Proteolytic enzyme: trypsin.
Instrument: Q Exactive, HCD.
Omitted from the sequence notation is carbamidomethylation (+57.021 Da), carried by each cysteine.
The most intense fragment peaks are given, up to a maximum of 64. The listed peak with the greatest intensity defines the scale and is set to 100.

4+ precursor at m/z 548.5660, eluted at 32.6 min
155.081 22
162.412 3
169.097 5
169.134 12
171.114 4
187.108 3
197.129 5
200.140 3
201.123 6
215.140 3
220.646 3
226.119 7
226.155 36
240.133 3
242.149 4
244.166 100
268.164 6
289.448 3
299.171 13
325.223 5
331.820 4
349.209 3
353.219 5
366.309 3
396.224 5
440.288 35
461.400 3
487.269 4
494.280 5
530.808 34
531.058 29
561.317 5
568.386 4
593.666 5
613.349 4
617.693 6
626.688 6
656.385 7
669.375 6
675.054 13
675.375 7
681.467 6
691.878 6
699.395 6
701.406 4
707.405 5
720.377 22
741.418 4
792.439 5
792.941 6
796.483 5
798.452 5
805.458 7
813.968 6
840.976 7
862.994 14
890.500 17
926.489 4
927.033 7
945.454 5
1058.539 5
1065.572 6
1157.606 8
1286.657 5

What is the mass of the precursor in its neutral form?
Applying (m/z − 1.00728) × 4 yields 2190.235 Da.

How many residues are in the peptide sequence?
Residue count: 19.

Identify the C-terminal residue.
K = lysine.

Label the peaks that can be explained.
[(169.097, "b2"), (220.646, "y4++"), (226.119, "b3"), (226.155, "y2-H2O"), (244.166, "y2"), (268.164, "int. PGL"), (299.171, "int. GLQ"), (325.223, "y3-H2O"), (396.224, "int. PGLQ"), (440.288, "y4"), (530.808, "y18++++"), (531.058, "y18++++ isotope"), (568.386, "y5"), (675.054, "y17+++"), (681.467, "y6"), (707.405, "y18+++"), (796.483, "y7"), (862.994, "y14++"), (890.500, "b8-H2O"), (927.033, "y15++")]

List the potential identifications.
{"APGLQVWRVEKMDLKPVPK": "99%"}